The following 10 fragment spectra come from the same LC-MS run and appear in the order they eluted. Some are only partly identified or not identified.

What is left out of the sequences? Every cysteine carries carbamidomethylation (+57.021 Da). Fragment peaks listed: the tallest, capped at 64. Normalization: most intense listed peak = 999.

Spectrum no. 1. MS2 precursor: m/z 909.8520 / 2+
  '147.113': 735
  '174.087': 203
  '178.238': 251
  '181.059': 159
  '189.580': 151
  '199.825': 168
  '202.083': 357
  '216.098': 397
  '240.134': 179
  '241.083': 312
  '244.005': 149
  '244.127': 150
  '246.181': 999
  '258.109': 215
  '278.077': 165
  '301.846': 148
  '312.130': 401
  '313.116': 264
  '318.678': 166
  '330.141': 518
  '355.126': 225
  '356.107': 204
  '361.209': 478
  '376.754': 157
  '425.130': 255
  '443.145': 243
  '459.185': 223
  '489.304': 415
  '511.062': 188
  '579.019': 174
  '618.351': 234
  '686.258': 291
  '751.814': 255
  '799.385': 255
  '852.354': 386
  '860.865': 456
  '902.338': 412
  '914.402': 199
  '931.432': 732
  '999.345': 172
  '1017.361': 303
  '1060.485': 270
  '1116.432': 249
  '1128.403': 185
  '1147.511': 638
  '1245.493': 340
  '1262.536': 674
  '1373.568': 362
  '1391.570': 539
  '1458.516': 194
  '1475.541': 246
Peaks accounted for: y1+ +K (147.113); y2+ +V (246.181); y3+ +D (361.209); y4+ +K (489.304); y5+ +E (618.351); y7+ +S[+79.9663]E (914.402); y10+ +SED (1245.493); b2+ +NS (202.083); b3+ +Q (330.141); b4+ +E (459.185); b12+ (1458.516); y8-H3PO4+ (931.432); y9-H3PO4+ (1060.485); y10-H3PO4+ (1147.511); y11-H3PO4+ (1262.536); y12-H3PO4+ (1391.570); b3-H2O+ (312.130); b3-NH3+ (313.116); b13-H3PO4+ (1475.541); a2+ (174.087); precursor-H3PO4++ (860.865); SQ internal (216.098); QE internal (258.109)
Interpretation: NSQEDSEDS[+79.9663]EEKDVK
Estimated probability: 99%
From protein: Nuclear ubiquitous casein and cyclin-dependent kinase substrate 1 (Nucks1, Q80XU3)
Residues: 53-67
Protein's organism: Mus musculus
Neutral mass: 1817.689 Da
Order not fixed by the main ion series: N1-S2, S6-D8, S9-E10

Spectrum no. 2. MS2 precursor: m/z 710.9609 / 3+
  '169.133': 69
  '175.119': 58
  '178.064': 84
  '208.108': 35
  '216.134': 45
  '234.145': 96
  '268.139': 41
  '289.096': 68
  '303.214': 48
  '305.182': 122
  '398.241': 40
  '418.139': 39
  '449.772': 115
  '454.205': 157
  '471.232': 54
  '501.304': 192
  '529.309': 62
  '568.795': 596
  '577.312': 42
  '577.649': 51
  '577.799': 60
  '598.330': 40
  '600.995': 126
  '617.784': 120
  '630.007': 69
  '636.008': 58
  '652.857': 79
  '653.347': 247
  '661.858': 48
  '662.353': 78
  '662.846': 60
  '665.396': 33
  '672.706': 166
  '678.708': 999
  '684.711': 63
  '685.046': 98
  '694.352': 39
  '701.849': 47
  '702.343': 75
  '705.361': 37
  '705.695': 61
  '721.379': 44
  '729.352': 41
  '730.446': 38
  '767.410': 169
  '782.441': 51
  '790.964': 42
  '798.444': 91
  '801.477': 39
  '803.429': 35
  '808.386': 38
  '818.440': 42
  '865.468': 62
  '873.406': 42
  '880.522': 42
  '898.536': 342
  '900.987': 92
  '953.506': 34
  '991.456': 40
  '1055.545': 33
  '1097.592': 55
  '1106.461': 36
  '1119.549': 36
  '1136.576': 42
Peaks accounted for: y1+ +R (175.119); y2+ +K (303.214); y4+ +PE (529.309); b2+ +CQ (289.096); b3+ +E (418.139); y5-H3PO4+ (598.330); y7-H3PO4+ (798.444); y9-H3PO4+ (1055.545); y14-H3PO4++ (808.386)
Interpretation: CQETESNEEQSIS[+79.9663]PEKR
Estimated probability: 85%
From protein: A-kinase anchor protein 12 (Akap12, Q9WTQ5)
Residues: 1280-1296
Protein's organism: Mus musculus
Neutral mass: 2129.861 Da
Order not fixed by the main ion series: C1-Q2, T4-S13, P14-E15

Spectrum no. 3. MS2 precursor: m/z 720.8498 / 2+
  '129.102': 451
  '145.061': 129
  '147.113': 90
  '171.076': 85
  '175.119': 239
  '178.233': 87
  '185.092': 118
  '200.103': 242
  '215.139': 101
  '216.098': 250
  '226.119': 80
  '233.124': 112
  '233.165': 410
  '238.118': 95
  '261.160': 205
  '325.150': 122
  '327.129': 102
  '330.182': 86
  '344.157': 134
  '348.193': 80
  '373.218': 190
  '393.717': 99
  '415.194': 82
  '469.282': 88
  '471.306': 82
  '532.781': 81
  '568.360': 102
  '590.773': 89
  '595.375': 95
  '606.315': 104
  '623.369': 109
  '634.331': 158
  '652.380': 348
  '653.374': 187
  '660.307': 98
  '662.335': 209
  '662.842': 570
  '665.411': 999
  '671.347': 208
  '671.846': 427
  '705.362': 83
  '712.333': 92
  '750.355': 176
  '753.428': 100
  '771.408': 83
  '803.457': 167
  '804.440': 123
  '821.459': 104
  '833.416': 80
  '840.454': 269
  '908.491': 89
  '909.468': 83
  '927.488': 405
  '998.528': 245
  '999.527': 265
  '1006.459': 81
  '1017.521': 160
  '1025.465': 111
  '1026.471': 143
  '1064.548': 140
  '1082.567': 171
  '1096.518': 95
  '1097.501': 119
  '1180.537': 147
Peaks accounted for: y1+ +R (175.119); y4+ +PAK (471.306); y5+ +P (568.360); y6+ +P (665.411); y11+ (1180.537); y11++ (590.773); b2+ +LF (261.160); b3+ +S (348.193); y8-H3PO4+ (821.459); y9-H3PO4+ (908.491); y11-H3PO4+ (1082.567); b3-H2O+ (330.182); a2+ (233.165); precursor-NH3++ (712.333)
Interpretation: LFSSSSS[+79.9663]PPPAKR
Estimated probability: 80%
Lower-ranked matches: LFSSSS[+79.9663]SPPPAKR (prob. 15%)
From protein: C-Jun-amino-terminal kinase-interacting protein 3 (Mapk8ip3, Q9ESN9)
Residues: 580-592
Protein's organism: Mus musculus
Neutral mass: 1439.685 Da

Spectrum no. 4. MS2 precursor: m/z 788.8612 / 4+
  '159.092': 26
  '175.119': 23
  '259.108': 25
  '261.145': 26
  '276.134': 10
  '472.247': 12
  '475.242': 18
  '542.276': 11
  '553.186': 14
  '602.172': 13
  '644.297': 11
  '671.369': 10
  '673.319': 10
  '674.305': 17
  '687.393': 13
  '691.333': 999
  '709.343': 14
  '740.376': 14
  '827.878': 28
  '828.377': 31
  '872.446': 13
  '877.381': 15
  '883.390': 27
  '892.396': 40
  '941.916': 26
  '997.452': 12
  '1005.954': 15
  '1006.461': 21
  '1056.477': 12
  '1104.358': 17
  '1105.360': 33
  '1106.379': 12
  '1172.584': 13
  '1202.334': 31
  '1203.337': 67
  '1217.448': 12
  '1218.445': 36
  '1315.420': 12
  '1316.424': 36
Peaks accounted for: y1+ +R (175.119); b7+ (671.369); b9+ +SN (872.446); b10++ +A (472.247); b13+ +TGA (1172.584); b21++ (1006.461); y16-H3PO4++ (827.878); y17-H3PO4++ (892.396); y18-H3PO4++ (941.916); y20-H3PO4++ (1005.954); y21-H3PO4++ (1056.477); b12-H2O++ (542.276); b21-H2O++ (997.452); y16-H3PO4++ 13C (828.377)
Interpretation: KAEGATLSNATGAVES[+79.9663]TSQAGDRGSVSSYDR
Estimated probability: 20%
Lower-ranked matches: KAEGATLSNATGAVESTSQAGDRGSVS[+79.9663]SYDR (prob. 15%); KAEGATLSNATGAVESTSQAGDRGSVSS[+79.9663]YDR (prob. 15%); KAEGATLSNATGAVESTSQAGDRGS[+79.9663]VSSYDR (prob. 15%)
Neutral mass: 3151.416 Da

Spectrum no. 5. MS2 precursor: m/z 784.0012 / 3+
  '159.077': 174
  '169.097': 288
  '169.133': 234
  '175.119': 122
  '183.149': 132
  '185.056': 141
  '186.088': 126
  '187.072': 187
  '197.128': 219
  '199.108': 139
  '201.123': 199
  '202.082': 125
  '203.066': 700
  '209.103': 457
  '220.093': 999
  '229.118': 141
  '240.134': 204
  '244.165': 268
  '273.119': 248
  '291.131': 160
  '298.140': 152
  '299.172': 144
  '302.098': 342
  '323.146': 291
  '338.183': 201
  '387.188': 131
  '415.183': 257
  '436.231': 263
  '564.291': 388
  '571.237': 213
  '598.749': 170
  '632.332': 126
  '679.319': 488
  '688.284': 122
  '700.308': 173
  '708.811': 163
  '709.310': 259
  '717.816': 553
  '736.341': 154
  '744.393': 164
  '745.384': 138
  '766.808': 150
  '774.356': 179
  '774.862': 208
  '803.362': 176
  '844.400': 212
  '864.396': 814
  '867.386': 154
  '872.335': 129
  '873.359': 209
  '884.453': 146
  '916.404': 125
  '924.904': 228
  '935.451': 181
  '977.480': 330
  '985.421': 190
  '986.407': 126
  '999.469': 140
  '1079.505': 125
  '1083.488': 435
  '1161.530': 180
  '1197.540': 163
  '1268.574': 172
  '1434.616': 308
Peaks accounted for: y2+ +SN (220.093); y3+ +A (291.131); b2+ +AH (209.103); b3+ +N (323.146); b4+ +L (436.231); b5+ +Q (564.291); b6+ +D (679.319); b7+ +G (736.341); b8+ +Q (864.396); b9+ +L (977.480); b14++ (766.808); y2-H2O+ (202.082); y2-NH3+ (203.066); y3-H2O+ (273.119); y4-NH3+ (387.188); y7-NH3+ (688.284); b11-H3PO4+ (1161.530); b14-H3PO4+ (1434.616); b14-H3PO4++ (717.816); b15-H3PO4++ (774.356); b17-H3PO4++ (867.386); b18-H3PO4++ (924.904); TG internal (159.077); GQ internal (186.088); GE internal (187.072); DL-CO internal (201.123); DL internal (229.118); GQL internal (299.172); GED internal (302.098); DLGE internal (415.183); b15-H3PO4++ 13C (774.862)
Interpretation: AHNLQDGQLS[+79.9663]DTGDLGEDIASN
Estimated probability: 80%
Lower-ranked matches: AHNLQDGQLSDT[+79.9663]GDLGEDIASN (prob. 15%)
From protein: Kinesin-like protein KIF21A (Kif21a, Q9QXL2)
Residues: 1651-1672
Protein's organism: Mus musculus
Neutral mass: 2348.982 Da

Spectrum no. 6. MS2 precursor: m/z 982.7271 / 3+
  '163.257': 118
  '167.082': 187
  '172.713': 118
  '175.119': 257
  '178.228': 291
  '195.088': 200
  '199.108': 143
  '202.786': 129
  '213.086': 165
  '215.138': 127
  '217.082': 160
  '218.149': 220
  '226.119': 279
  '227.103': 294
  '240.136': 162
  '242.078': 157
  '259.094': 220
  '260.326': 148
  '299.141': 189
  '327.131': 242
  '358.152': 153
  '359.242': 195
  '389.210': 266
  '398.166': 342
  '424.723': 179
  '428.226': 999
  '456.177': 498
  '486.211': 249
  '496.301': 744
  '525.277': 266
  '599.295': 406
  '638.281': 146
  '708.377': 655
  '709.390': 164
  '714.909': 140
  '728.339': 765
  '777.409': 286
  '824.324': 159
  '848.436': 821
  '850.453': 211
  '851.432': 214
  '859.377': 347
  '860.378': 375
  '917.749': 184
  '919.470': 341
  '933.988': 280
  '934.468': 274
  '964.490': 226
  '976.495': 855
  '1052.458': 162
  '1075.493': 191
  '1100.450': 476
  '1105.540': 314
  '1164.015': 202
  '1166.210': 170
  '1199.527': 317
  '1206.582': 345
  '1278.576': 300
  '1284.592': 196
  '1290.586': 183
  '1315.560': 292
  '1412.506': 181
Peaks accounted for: y1+ +R (175.119); y3+ +AL (359.242); y4+ +H (496.301); y6+ +PD (708.377); b2+ +HG (195.088); b3+ +Y (358.152); b4+ +Q (486.211); b5+ +L (599.295); b6+ +E (728.339); b7+ +M (859.377); y7-H3PO4+ (777.409); y8-H3PO4+ (848.436); y8-H3PO4++ (424.723); y9-H3PO4+ (919.470); y10-H3PO4+ (976.495); y11-H3PO4+ (1105.540); y12-H3PO4+ (1206.582); b10-H3PO4+ (1100.450); b11-H3PO4+ (1199.527); PD internal (213.086); DT internal (217.082); b7+ 13C (860.378)
Interpretation: HGYQLEMGS[+79.9663]DVDTETEGAAS[+79.9663]PDHALR
Estimated probability: 85%
Lower-ranked matches: HGYQLEMGSDVDT[+79.9663]ETEGAAS[+79.9663]PDHALR (prob. 15%)
From protein: Teneurin-1 (Tenm1, Q9WTS4)
Residues: 97-122
Protein's organism: Mus musculus
Neutral mass: 2945.159 Da
Order not fixed by the main ion series: H1-G2, G8-S20, P21-D22, A24-L25

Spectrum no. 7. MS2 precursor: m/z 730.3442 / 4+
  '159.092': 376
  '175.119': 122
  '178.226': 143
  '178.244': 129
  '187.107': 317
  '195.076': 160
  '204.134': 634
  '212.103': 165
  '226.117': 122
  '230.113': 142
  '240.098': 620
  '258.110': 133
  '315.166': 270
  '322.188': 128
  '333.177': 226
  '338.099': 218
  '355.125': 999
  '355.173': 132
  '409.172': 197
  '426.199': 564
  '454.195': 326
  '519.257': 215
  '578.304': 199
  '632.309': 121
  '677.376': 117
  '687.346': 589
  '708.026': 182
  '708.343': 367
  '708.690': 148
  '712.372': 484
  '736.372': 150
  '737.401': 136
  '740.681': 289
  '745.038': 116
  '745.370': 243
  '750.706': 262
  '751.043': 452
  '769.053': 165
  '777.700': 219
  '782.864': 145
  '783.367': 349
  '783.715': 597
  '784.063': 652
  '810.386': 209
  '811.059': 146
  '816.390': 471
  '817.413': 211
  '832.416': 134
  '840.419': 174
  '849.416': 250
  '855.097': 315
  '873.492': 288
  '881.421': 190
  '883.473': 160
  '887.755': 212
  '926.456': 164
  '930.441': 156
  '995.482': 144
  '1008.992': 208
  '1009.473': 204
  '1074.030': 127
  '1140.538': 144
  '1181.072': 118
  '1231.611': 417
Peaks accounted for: y2+ +GK (204.134); y3+ +E (333.177); y4+ +W (519.257); y6+ +PA (687.346); y8+ +PV (883.473); y13++ (712.372); y19+++ (740.681); y20+++ +Q (783.367); y21+++ +V (816.390); y22+++ +V (849.416); y23+++ +D (887.755); y24+++ +Q (930.441); b2+ +EQ (258.110); y2-NH3+ (187.107); y3-H2O+ (315.166); y9-NH3+ (995.482); b2-H2O+ (240.098); b3-H2O+ (355.125); b4-H2O+ (454.195); a2+ (230.113); imm. W (159.092)
Interpretation: EQDVVQGWRETS[+79.9663]PTRGEPVPAWEGK
Estimated probability: 85%
Lower-ranked matches: EQDVVQGWRET[+79.9663]SPTRGEPVPAWEGK (prob. 10%)
From protein: Microtubule-associated protein 1A (Map1a, Q9QYR6)
Residues: 1623-1647
Protein's organism: Mus musculus
Neutral mass: 2917.348 Da
Order not fixed by the main ion series: G7-S12, P13-E17, P18-V19, P20-A21, G24-K25

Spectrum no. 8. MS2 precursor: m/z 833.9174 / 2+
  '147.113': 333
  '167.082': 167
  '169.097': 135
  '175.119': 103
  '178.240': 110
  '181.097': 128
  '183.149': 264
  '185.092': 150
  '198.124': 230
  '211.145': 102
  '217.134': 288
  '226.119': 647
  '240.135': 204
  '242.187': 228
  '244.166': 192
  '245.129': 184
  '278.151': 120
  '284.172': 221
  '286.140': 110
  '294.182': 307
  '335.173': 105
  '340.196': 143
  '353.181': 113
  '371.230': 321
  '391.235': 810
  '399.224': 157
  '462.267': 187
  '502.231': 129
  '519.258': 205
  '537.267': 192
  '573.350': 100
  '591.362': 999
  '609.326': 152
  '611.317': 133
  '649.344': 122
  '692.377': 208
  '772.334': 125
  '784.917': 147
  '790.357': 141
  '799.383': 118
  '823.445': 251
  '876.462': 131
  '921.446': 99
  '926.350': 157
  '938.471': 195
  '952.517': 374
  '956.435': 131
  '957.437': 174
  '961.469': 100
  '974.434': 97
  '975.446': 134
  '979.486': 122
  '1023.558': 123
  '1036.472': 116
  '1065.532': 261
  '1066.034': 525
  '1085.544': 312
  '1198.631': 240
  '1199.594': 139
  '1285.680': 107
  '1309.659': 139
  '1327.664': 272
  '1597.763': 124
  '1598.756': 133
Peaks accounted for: y1+ +K (147.113); y2+ +H (284.172); y5+ +PPL (591.362); b2+ +LK (242.187); b3+ +E (371.230); y7-H3PO4+ (823.445); y8-H3PO4+ (938.471); y9-H3PO4+ (1085.544); y10-H3PO4+ (1198.631); y11-H3PO4+ (1327.664); b11-H3PO4+ (1285.680)
Interpretation: LKELFDYS[+79.9663]PPLHK
Estimated probability: 99%
From protein: Bcl-2-associated transcription factor 1 (Bclaf1, Q8K019)
Residues: 503-515
Protein's organism: Mus musculus
Neutral mass: 1665.820 Da
Order not fixed by the main ion series: L1-K2, L4-S8, P9-L11

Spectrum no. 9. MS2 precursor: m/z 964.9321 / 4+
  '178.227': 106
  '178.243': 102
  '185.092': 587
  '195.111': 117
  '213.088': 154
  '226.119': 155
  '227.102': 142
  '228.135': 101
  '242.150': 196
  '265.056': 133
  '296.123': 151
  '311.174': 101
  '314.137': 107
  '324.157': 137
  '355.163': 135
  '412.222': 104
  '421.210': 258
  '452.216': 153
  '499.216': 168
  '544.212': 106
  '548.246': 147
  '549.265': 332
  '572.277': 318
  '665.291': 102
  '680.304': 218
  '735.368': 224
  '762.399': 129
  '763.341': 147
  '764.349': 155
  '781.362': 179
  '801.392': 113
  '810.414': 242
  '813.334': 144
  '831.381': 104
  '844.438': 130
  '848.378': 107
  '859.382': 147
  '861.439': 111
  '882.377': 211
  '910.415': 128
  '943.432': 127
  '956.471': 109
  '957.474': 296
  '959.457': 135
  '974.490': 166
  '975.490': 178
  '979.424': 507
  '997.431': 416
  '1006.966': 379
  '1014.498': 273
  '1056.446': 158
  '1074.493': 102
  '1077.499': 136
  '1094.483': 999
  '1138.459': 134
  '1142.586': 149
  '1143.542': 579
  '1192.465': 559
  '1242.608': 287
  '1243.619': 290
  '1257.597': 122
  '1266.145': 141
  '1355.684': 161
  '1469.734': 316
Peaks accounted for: y10+ (1192.465); b10+ (810.414); b11+ +F (957.474); b12+ +G (1014.498); b13+ +E (1143.542); b13++ (572.277); b14+ +V (1242.608); b15+ +L (1355.684); b16+ +N (1469.734); b16++ (735.368); y2-H3PO4+ (185.092); y2-H2O+ (265.056); y3-H3PO4+ (314.137); y9-H3PO4+ (997.431); y10-H3PO4+ (1094.483); b8-NH3++ (311.174); PP internal (195.111); PAG internal (226.119); EP internal (227.102); LN internal (228.135); EPP internal (324.157); PEQ internal (355.163); EPPP internal (421.210); PPEQ internal (452.216); PPPEQ internal (549.265); PPPEQM internal (680.304); b14+ 13C (1243.619)
Interpretation: VGGAKPAGGDFGEVLNSTANATSTMTTEPPPEQMTES[+79.9663]P
Estimated probability: 90%
From protein: Tumor protein D52 (Tpd52, Q62393)
Residues: 187-224
Protein's organism: Mus musculus
Neutral mass: 3855.699 Da
Order not fixed by the main ion series: V1-D10, S17-E28, P29-P38

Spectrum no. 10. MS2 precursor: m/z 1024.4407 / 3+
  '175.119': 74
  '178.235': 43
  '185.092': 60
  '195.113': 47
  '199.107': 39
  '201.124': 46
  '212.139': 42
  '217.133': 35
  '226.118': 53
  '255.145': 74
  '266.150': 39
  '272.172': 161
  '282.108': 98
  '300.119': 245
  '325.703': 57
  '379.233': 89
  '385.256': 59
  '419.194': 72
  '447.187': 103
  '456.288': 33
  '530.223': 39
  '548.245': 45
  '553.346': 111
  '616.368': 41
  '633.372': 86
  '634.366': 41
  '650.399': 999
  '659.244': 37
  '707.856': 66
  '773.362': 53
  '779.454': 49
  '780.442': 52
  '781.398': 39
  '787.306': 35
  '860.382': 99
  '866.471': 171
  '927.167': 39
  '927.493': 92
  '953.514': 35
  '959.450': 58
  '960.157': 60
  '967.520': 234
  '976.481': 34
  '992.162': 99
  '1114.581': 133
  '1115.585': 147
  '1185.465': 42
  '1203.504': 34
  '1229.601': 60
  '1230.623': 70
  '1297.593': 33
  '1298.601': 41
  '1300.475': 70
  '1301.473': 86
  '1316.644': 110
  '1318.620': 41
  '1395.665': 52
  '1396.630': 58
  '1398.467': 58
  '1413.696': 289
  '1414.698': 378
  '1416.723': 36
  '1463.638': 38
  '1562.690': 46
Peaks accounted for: y1+ +R (175.119); y2+ +P (272.172); y3+ +L (385.256); y4+ +A (456.288); y5+ +P (553.346); y6+ +P (650.399); y6++ (325.703); y8+ +SE (866.471); y9+ +T (967.520); y10+ +F (1114.581); y11+ +D (1229.601); y12+ +S (1316.644); y13+ +P (1413.696); b5+ (659.244); b6+ +Q (787.306); b11+ (1398.467); y2-NH3+ (255.145); y6-NH3+ (633.372); b2-H2O+ (212.139); b11-H3PO4+ (1300.475); PS internal (185.092); PP internal (195.113); PPA internal (266.150); PSD-H2O internal (282.108); PSD internal (300.119); PPAL internal (379.233); FPSD internal (447.187); y10+ 13C (1115.585); b11-H3PO4+ 13C (1301.473); y13+ 13C (1414.698)
Interpretation: KTS[+79.9663]FDQDS[+79.9663]DVDIFPSDFTSEPPALPR
Estimated probability: 50%
Lower-ranked matches: KT[+79.9663]SFDQDS[+79.9663]DVDIFPSDFTSEPPALPR (prob. 45%)
From protein: DNA topoisomerase 2-beta (Top2b, Q64511)
Residues: 1561-1586
Protein's organism: Mus musculus
Neutral mass: 3070.300 Da

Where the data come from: In terms of species, the sample is from Mus musculus. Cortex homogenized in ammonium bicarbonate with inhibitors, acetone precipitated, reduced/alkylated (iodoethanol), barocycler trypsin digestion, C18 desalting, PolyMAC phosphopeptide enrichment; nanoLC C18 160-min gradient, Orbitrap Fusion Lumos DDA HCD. The sample: strain: C57; material: sensorimotor cortex homogenate; treatment: monomeric alpha-synuclein (control); time: 3 months post-injection; extract: phosphopeptide enrichment (PolyMAC). Digestion enzyme: trypsin. The fragmentation method was HCD, and the measurements were made on Orbitrap Fusion Lumos.